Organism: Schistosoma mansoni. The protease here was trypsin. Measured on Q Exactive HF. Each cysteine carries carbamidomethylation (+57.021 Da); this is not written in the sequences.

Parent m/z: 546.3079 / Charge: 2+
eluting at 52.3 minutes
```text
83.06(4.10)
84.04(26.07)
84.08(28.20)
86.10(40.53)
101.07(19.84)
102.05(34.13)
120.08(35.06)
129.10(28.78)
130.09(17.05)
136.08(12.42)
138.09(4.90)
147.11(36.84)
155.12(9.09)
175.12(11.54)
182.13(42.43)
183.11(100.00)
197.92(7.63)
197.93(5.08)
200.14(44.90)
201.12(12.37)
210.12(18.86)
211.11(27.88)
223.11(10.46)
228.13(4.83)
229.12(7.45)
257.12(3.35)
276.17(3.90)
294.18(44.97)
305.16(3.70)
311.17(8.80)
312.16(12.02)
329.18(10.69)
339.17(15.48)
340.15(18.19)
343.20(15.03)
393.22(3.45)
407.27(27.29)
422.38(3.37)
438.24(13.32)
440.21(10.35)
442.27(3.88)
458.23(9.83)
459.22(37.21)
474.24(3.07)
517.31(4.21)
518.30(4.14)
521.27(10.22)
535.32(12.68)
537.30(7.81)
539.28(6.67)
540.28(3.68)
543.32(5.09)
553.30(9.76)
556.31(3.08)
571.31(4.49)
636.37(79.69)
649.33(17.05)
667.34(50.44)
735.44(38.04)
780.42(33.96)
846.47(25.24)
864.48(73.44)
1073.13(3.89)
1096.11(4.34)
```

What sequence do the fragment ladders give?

With a charge of 2+, the precursor at m/z 546.3079 amounts to 1090.601 Da as a neutral molecule.

y series | from C-terminus | start H2O + H+ (19.018):
y1 147.11: +128.09 = K
y2 294.18: +147.07 = F
y3 407.27: +113.09 = L/I
y4 535.32: +128.05 = Q
y5 636.37: +101.05 = T
y6 735.44: +99.07 = V
y7 864.48: +129.04 = E
Last y -> MH+ (whole peptide): 227.13 = a gap that may be A + R, or L/I + N, or Q + V (this step gives no order)

Result: (227.13 Da)EVTQLFK, incomplete where a mass is shown. L is written for L/I.

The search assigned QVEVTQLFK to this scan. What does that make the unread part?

The gap of 227.13 is QV, calculated 227.127.
The whole peptide comes to 1090.602 Da, against 1090.601 measured.

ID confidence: very high
Peak identities: y1+ at 147.11, y2+ at 294.18, y3+ at 407.27, y4+ at 535.32, y5+ at 636.37, y6+ at 735.44, y7+ at 864.48, b2+ at 228.13, y1-H2O+ at 129.10, y1-NH3+ at 130.09, y2-H2O+ at 276.17, y4-H2O+ at 517.31, y4-NH3+ at 518.30, y7-H2O+ at 846.47, b2-H2O+ at 210.12, b2-NH3+ at 211.11, b3-H2O+ at 339.17, b3-NH3+ at 340.15, b4-H2O+ at 438.24, b5-H2O+ at 539.28, b6-H2O+ at 667.34, b7-H2O+ at 780.42, a1+ at 101.07, a2+ at 200.14, a3+ at 329.18, p-H2O++ at 537.30, VT-H2O internal at 183.11, VT internal at 201.12, VE internal at 229.12, TQL internal at 343.20, VTQL internal at 442.27, EVTQ internal at 458.23, Imm-E-H2O at 84.04, Imm-K-NH3 at 84.08, Imm-L/I at 86.10, Imm-E at 102.05, Imm-F at 120.08